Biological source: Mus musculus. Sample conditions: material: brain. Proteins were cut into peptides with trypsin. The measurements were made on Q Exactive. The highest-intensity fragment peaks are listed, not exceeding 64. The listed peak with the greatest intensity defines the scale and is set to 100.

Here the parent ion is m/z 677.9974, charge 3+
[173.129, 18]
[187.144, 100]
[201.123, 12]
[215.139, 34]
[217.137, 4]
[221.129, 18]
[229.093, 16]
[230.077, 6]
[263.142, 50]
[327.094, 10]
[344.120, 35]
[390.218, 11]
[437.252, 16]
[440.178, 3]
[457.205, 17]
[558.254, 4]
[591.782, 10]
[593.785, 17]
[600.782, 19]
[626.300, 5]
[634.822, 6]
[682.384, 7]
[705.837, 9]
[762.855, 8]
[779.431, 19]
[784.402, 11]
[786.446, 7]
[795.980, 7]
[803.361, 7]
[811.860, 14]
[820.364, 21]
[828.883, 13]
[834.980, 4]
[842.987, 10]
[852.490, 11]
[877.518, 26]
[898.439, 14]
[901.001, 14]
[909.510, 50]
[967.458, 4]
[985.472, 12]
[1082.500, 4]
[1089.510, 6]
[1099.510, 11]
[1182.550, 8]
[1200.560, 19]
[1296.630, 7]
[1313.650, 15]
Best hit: SIVHPSYNSNTLNNDIML, probability 0.99
Molecular formula: C87H138N24O30S | Calculated monoisotopic mass: 2030.9731 Da | Mass error: -1.4 ppm | Bond coverage: 10 of 17 | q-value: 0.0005 | From protein: Serine protease 1 (PRSS1, P00760) | Protein positions: 93-110 | Protein's organism: Bos taurus | Specificity: one end was not made by the enzyme | Order taken from the database: S1-I2, V3-H4, P5-Y7, N13-D15, M17-L18
Peak assignments: 173.13 a(2) | 201.12 b(2) | 263.14 y(2) | 344.12 int NND | 437.25 b(4) | 457.21 int LNND | 591.78 b(11)-H2O++ | 600.78 b(11)++ | 705.84 b(13)-NH3++ | 762.86 b(14)-NH3++ | 784.40 b(7) | 820.36 b(15)-NH3++ | 828.88 b(15)++ | 898.44 b(8) | 967.46 b(9)-H2O | 985.47 b(9) | 1082.50 b(10)-NH3 | 1099.51 b(10) | 1182.55 b(11)-H2O | 1200.56 b(11) | 1296.63 b(12)-NH3 | 1313.65 b(12)